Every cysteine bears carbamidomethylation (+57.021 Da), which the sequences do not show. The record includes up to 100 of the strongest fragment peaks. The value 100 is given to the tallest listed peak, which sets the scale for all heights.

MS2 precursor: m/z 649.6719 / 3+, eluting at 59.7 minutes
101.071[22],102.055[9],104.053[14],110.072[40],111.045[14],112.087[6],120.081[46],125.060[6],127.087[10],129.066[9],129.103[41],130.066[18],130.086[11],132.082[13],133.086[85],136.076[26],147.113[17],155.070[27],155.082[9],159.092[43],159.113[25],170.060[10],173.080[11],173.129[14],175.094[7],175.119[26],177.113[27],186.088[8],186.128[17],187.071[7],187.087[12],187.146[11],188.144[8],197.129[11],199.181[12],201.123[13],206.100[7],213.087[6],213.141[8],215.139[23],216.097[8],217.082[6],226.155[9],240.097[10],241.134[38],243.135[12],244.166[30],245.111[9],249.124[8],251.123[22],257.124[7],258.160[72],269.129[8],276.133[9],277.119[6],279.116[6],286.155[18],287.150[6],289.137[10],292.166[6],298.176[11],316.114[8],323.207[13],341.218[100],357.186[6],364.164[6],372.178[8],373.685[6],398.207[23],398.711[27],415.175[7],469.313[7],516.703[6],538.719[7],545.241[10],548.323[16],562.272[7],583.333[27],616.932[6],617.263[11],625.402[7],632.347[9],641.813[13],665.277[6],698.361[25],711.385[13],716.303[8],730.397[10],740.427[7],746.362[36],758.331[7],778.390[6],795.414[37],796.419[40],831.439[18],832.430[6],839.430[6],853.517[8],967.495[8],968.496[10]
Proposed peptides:
1) WVAMGEEYKLDGVKPPK [0.99]
Formula: C90H139N21O25S
Mass error: -1.7 ppm
Matched intensity: 29%
Measured neutral mass: 1945.994 Da
Order not fixed by the main ion series: W1-V2, G5-K9, G12-V13
Fragment ions:
ion	m/z
imm E	102.06
imm M	104.05
y1-H2O	129.10
y1-NH3	130.09
imm Y	136.08
y1	147.11
imm W	159.09
y2-H2O	226.16
y2	244.17
a2	258.16
b2	286.16
int. GEE	316.11
y3-H2O	323.21
y3	341.22
b3	357.19
y4	469.31
y6	625.40
y13(2+)	730.40
y7	740.43
y15(2+)	831.44
y8	853.52

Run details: Digestion enzyme: trypsin. Mass spectrometer: Q Exactive HF. Fragmentation method: HCD.